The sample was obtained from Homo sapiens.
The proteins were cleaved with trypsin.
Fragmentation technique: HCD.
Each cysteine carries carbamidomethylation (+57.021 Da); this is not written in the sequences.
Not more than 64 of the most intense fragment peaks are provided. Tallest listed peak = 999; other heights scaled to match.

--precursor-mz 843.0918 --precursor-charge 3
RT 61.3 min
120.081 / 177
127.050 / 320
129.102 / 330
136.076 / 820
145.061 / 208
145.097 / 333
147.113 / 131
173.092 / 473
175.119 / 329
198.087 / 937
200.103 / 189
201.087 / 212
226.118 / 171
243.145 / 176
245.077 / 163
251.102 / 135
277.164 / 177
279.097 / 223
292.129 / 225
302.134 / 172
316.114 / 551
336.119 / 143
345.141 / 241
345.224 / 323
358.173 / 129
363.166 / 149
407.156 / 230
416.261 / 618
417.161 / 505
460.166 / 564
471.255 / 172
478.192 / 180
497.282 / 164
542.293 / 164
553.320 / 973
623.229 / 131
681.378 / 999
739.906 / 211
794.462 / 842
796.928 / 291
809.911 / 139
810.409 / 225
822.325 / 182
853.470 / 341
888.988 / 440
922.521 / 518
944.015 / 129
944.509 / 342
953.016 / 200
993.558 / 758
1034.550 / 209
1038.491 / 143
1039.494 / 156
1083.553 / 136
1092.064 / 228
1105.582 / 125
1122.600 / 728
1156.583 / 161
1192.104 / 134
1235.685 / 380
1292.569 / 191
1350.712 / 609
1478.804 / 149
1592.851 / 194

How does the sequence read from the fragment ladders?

A neutral mass of 2526.254 Da follows from the precursor at m/z 843.0918 with charge 3+.

The y series is read from the C-terminus and starts from water plus a proton (19.018):
y1 175.119: +156.101 = R
y3 345.224: +170.105 = a gap, perhaps A + V, or G + L/I
y4 416.261: +71.037 = A
y5 553.320: +137.059 = H
y6 681.378: +128.058 = Q
y7 794.462: +113.084 = L/I
y8 922.521: +128.059 = Q
y9 993.558: +71.037 = A
y10 1122.600: +129.042 = E
y11 1235.685: +113.085 = L/I
y12 1350.712: +115.027 = D
y13 1478.804: +128.092 = K
y14 1592.851: +114.047 = N
Delta mass, final y ion to intact peptide (MH+): 934.41 = a gap of unknown composition

b series read N-terminus first; origin at a proton (1.007):
b ion 145.061: +144.054 = a gap, perhaps G + S
b ion 345.141: +200.080 = a gap, perhaps A + E
b ion 460.166: +115.025 = D
b ion 623.229: +163.063 = Y
b ion 822.325: +199.096 = a gap, perhaps A + Q
b ion 1292.569: +470.244 = a gap of unknown composition

Given the precursor mass, the b ion at 822.325 and the y ion at 1592.851 break bonds that are 113.09 apart: L/I

Result: [144.054 Da][200.080 Da]DY[199.096 Da]LNKDLEAQLQHA[170.105 Da]R, incomplete where a mass is shown. L is written for L/I.

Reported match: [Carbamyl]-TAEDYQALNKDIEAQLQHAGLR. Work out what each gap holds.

144.054 = [Carbamyl]-T (calculated 144.053)
200.080 = AE (calculated 200.080)
199.096 = QA (calculated 199.096)
170.105 = GL (calculated 170.106)
Total: 2526.246 Da calculated, 2526.254 Da from the precursor.

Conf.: 99%
Fragment ions: 136.076 immonium Y, 145.061 b1, 173.092 int. AE-CO, 175.119 y1, 198.087 b2-H2O, 200.103 int. QA, 201.087 int. AE, 243.145 int. NK, 245.077 int. ED, 251.102 int. DY-CO, 277.164 y5^2, 279.097 int. DY, 292.129 int. YQ, 316.114 int. AED, 345.141 b3, 345.224 y3, 358.173 int. NKD, 363.166 int. YQA, 407.156 int. DYQ, 416.261 y4, 460.166 b4, 471.255 int. LNKD, 478.192 int. DYQA, 497.282 y9^2, 553.320 y5, 623.229 b5, 681.378 y6, 739.906 y13^2, 794.462 y7, 796.928 y14^2, 822.325 b7, 853.470 y15^2, 888.988 y16^2, 922.521 y8, 944.015 y17-H2O^2, 944.509 y17-NH3^2, 953.016 y17^2, 993.558 y9, 1034.550 y18^2, 1083.553 y19-NH3^2, 1092.064 y19^2, 1105.582 y10-NH3, 1122.600 y10, 1156.583 y20^2, 1192.104 y21^2, 1235.685 y11, 1292.569 b11, 1350.712 y12, 1478.804 y13, 1592.851 y14